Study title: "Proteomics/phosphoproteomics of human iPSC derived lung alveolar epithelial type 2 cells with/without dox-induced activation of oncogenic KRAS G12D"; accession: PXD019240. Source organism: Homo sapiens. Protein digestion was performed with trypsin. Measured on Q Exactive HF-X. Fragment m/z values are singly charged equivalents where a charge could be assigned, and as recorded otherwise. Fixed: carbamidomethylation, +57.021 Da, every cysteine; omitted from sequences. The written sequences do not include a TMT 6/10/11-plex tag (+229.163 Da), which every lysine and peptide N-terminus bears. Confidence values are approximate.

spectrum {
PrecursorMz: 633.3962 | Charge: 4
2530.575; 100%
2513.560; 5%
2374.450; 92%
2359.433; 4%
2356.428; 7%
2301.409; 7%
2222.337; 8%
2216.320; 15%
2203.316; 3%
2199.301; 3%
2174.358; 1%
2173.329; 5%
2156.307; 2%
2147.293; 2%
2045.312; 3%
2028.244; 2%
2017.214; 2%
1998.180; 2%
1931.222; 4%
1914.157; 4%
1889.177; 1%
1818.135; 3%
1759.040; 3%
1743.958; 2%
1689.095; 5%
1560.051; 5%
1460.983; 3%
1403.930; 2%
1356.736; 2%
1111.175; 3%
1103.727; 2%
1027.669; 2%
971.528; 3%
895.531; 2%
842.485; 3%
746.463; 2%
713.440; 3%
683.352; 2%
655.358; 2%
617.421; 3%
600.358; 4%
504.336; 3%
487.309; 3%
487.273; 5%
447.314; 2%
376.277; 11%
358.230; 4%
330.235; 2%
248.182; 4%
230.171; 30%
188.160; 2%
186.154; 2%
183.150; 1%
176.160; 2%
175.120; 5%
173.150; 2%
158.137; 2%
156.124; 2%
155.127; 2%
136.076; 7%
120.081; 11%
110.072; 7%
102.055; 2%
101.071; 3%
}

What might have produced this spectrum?
QELLEEVKKELQK
Reliability: very strong

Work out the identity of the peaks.
101.071 (Imm-Q), 102.055 (Imm-E), 230.171 (cleaved tag), 330.235 (a1), 358.230 (b1), 376.277 (y1), 487.273 (b2), 487.309 (y2-17), 504.336 (y2), 600.358 (b3), 617.421 (y3), 713.440 (b4), 746.463 (y4), 842.485 (b5), 971.528 (b6), 1103.727 (y5), 1460.983 (y6), 1560.051 (y7), 1689.095 (y8), 1818.135 (y9), 1914.157 (b10), 1931.222 (y10), 2156.307 (y12-17), 2530.575 (prec)

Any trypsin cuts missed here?
n = 2; after K8 and K9.

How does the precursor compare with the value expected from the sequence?
Calculated m/z 633.3961 implies an error of +0.1 ppm.

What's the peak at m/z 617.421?
The signal at m/z 617.421 is annotated y3: the last 3 residues (LQK), charge 1+.